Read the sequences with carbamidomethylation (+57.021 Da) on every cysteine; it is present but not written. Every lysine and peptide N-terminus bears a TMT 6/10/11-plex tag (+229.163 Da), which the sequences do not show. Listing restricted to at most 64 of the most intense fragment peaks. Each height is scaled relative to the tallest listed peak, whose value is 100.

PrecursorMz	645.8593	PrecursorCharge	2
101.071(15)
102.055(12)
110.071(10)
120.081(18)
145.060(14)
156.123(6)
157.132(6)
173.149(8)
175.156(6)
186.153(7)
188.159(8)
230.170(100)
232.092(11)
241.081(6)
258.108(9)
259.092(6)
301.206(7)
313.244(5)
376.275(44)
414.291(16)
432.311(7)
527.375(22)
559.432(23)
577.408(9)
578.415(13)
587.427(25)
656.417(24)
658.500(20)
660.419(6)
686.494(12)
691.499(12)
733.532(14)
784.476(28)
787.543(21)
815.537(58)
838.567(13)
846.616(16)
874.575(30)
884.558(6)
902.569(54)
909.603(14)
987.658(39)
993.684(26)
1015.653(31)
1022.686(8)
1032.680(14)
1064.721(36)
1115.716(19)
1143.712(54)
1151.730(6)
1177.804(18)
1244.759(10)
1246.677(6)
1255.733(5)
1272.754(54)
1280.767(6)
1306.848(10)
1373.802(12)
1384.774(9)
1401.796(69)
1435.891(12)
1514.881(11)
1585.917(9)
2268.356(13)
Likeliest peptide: ALLEQLGSSGS
ID confidence: highly likely
Modifications: only the fixed ones
Chemical formula: C52[13C]4H96N13[15N]O20
Mass error: +0.8 ppm
Matched intensity: 20%
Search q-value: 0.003
From protein: NLR family member X1 (NLRX1, Q86UT6)
Neutral mass: 1289.704 Da
Peak identities:
101.071(15) immonium Q
102.055(12) immonium E
110.071(10) n/a
120.081(18) n/a
145.060(14) y2-H2O
156.123(6) n/a
157.132(6) n/a
173.149(8) n/a
175.156(6) n/a
186.153(7) n/a
188.159(8) n/a
230.170(100) intact tag
232.092(11) y3-H2O
241.081(6) n/a
258.108(9) n/a
259.092(6) n/a
301.206(7) b1
313.244(5) n/a
376.275(44) n/a
414.291(16) b2
432.311(7) n/a
527.375(22) b3
559.432(23) n/a
577.408(9) n/a
578.415(13) n/a
587.427(25) n/a
656.417(24) b4
658.500(20) n/a
660.419(6) n/a
686.494(12) n/a
691.499(12) n/a
733.532(14) n/a
784.476(28) b5
787.543(21) n/a
815.537(58) n/a
838.567(13) n/a
846.616(16) n/a
874.575(30) n/a
884.558(6) n/a
902.569(54) n/a
909.603(14) n/a
987.658(39) n/a
993.684(26) n/a
1015.653(31) n/a
1022.686(8) n/a
1032.680(14) n/a
1064.721(36) n/a
1115.716(19) n/a
1143.712(54) n/a
1151.730(6) n/a
1177.804(18) n/a
1244.759(10) n/a
1246.677(6) n/a
1255.733(5) n/a
1272.754(54) n/a
1280.767(6) n/a
1306.848(10) n/a
1373.802(12) n/a
1384.774(9) n/a
1401.796(69) n/a
1435.891(12) n/a
1514.881(11) n/a
1585.917(9) n/a
2268.356(13) n/a

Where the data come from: The biological material was derived from Homo sapiens. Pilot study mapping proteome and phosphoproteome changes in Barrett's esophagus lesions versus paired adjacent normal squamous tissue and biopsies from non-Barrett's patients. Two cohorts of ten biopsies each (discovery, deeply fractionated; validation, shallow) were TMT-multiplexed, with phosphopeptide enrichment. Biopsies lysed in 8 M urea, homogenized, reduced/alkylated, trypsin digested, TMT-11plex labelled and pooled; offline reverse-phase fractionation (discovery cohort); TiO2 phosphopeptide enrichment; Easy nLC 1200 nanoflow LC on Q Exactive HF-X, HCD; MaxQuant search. Recorded for this sample: material: esophageal biopsy; multiplexed: Barrett's esophagus, paired adjacent normal and non-Barrett's control biopsies. Digestion was done with trypsin. Recorded on Q Exactive HF-X. Peaks come from MaxQuant's processed lists, in which most multiply charged fragments are given as 1+.